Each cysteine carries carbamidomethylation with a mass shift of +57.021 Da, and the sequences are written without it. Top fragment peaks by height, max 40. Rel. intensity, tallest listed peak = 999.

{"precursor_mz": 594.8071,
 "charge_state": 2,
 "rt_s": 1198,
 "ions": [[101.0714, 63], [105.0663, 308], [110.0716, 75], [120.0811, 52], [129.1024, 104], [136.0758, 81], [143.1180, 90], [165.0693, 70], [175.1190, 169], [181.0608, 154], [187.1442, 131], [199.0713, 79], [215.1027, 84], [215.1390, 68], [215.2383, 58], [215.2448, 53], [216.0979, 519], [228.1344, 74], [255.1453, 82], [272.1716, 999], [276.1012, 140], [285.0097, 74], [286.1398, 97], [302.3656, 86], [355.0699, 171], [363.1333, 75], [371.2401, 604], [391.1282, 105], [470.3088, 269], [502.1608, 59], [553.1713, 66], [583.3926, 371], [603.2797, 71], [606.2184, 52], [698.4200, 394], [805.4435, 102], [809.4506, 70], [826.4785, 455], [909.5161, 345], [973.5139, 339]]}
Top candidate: SQM[+15.9949]QDLVVPR - firm
Modifications: oxidation on M3 | Formula: C49H85N15O17S | Monoisotopic mass: 1187.5969 Da | Error: +2.3 ppm | Intensity explained: 71% | From protein: DNA-directed RNA polymerase subunit beta (rpoB, O86094) | Species: Legionella pneumophila | Neutral mass: 1187.600 Da
Annotated peaks: {"175.1190": "y1", "272.1716": "y2", "371.2401": "y3", "470.3088": "y4", "583.3926": "y5", "698.4200": "y6", "826.4785": "y7", "973.5139": "y8", "216.0979": "b2", "363.1333": "b3", "606.2184": "b5", "255.1453": "y2-NH3", "809.4506": "y7-NH3", "909.5161": "y8-CH4SO", "199.0713": "b2-NH3", "276.1012": "int(QM[+15.9949])", "391.1282": "int(M[+15.9949]QD)", "101.0714": "immonium Q"}

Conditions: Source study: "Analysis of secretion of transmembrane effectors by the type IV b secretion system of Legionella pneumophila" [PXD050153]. The sample was prepared from Legionella pneumophila. The protein sample was treated with trypsin for digestion. Instrument: Q Exactive, HCD.